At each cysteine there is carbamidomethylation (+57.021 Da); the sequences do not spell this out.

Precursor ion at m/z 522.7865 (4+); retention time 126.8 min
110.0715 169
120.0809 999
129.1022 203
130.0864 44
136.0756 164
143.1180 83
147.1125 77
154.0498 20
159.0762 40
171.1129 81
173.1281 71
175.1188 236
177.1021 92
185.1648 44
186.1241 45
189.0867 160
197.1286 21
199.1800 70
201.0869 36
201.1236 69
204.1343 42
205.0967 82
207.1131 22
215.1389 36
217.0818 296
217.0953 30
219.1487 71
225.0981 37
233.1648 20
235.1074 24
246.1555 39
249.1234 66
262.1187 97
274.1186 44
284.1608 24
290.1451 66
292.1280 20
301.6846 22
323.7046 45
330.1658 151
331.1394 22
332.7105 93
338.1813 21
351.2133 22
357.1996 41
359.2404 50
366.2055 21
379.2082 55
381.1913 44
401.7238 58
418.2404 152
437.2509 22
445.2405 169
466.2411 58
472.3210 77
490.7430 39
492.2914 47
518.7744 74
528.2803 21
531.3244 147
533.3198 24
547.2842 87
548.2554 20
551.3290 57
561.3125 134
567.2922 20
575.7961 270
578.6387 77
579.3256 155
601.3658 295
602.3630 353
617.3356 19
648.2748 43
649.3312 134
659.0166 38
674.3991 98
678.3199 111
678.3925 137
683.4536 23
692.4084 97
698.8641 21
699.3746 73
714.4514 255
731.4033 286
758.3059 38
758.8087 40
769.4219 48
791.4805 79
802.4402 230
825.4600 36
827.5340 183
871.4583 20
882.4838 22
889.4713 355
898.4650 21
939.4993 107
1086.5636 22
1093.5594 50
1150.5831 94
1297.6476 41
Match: IGAIHSIVFGGFSAEALKDR [0.99]
Elemental formula: C95H150N26O27; Share of listed intensity explained: 62%; Backbone bonds with an ion: 18 of 19; Neutral mass: 2087.117 Da; Stretches of unproven order: A3-I4
Peak assignments:
H immonium	110.0715
F immonium	120.0809
a2+	143.1180
internal-SA	159.0762
b2+	171.1129
internal-SI-CO	173.1281
y1+	175.1188
internal-FG-CO	177.1021
internal-AE	201.0869
internal-SI	201.1236
internal-FG	205.0967
internal-FS-CO	207.1131
internal-FS-H2O	217.0953
internal-HS	225.0981
internal-FS	235.1074
internal-FGG	262.1187
internal-GFS-H2O	274.1186
y2+	290.1451
internal-GFS	292.1280
y5++	301.6846
internal-IHS	338.1813
y6-H2O++	357.1996
y6++	366.2055
internal-GAIH	379.2082
y7++	401.7238
y3+	418.2404
internal-HSIV	437.2509
y8++	445.2405
y13+++	466.2411
b5+	492.2914
y9++	518.7744
y4+	531.3244
y10++	547.2842
a6+	551.3290
b6-H2O+	561.3125
y11++	575.7961
y16+++	578.6387
b6+	579.3256
y5+	602.3630
y12++	649.3312
y19+++	659.0166
b7-H2O+	674.3991
b7+	692.4084
y13++	698.8641
y6+	731.4033
b8+	791.4805
y7+	802.4402
y8-H2O+	871.4583
y8+	889.4713
y10+	1093.5594
y11+	1150.5831
y12+	1297.6476

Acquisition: The sample: organism: microbial mat metagenome (Epsilon- and Gammaproteobacteria); material: filamentous microbial biofilm; setting: shallow-water marine gas vent, about 3 m depth; extract: total protein, Laemmli buffer and urea, in-gel trypsin digest; method: label-free nanoLC-MS/MS, C18, Q Exactive HF, data-dependent acquisition. The proteins had been digested by trypsin.